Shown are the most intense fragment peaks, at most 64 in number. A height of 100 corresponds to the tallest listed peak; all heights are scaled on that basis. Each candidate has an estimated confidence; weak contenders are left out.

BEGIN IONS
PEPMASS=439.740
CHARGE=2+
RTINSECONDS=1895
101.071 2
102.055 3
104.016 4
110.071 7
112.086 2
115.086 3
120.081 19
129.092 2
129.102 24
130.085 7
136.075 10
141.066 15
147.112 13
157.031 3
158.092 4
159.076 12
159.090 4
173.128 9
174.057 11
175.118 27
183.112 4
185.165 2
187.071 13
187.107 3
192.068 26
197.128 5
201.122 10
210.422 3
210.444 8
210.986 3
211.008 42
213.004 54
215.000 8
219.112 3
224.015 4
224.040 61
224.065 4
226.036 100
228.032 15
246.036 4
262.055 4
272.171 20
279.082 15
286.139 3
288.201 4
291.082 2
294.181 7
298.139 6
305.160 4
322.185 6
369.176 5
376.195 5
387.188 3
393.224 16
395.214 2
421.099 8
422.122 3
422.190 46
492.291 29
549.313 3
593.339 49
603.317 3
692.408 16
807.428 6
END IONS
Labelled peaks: y5 (593.339); y4 (492.291); y1 (175.118); F immonium (120.081); y6 (692.408); y3 (393.224); b2 (187.071); a2 (159.076); y7 (807.428); y2 (322.185); b4-H2O (369.176); y3-NH3 (376.195); y2-NH3 (305.160); y1-NH3 (158.092); b3 (286.139); b4 (387.188); y7-H2O++ (395.214); R-NH3 immonium (112.086)
Leading candidate: ADVTVAFR
Probability correct: 0.99
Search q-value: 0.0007 | Order taken from the database: none

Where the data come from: The proteins were cleaved with trypsin. MS used: Q Exactive HF.